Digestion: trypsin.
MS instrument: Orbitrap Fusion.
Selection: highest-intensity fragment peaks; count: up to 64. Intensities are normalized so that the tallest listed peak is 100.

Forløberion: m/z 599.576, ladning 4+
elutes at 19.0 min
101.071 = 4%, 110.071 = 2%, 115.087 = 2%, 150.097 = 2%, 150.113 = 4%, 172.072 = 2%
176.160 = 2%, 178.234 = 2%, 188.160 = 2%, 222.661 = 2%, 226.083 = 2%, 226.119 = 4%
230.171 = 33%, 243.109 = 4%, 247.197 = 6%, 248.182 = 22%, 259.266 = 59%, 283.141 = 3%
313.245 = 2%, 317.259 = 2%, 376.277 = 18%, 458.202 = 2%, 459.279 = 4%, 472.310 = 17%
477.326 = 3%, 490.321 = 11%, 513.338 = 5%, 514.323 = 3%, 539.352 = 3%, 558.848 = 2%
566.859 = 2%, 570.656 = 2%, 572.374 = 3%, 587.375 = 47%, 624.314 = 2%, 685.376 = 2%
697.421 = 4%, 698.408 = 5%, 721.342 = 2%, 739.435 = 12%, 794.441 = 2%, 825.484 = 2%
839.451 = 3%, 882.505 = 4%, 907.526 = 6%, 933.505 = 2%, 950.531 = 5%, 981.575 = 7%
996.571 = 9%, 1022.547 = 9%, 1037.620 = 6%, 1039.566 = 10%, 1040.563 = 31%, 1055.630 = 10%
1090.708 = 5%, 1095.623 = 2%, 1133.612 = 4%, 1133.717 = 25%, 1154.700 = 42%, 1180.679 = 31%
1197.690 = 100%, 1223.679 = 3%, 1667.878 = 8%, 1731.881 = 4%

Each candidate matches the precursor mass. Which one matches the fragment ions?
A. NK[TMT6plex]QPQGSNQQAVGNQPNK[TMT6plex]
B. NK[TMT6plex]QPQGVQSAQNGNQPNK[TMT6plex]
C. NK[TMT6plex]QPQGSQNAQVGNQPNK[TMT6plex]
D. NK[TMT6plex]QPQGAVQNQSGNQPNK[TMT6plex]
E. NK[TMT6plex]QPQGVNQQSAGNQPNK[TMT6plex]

Answer: E, NK[TMT6plex]QPQGVNQQSAGNQPNK[TMT6plex]. The b and y ions that match come to 7 for A, 8 for B, 7 for C, 8 for D and 10 for E.

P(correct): 99%
Fragment matches: imm Q at 101.071, tag ion at 230.171, y1 at 376.277, b2 at 472.310, y2 at 490.321, a3 at 572.374, y3 at 587.375, b4 at 697.421, y4-NH3 at 698.408, b5 at 825.484, b6 at 882.505, b7 at 981.575, b8 at 1095.623, b9 at 1223.679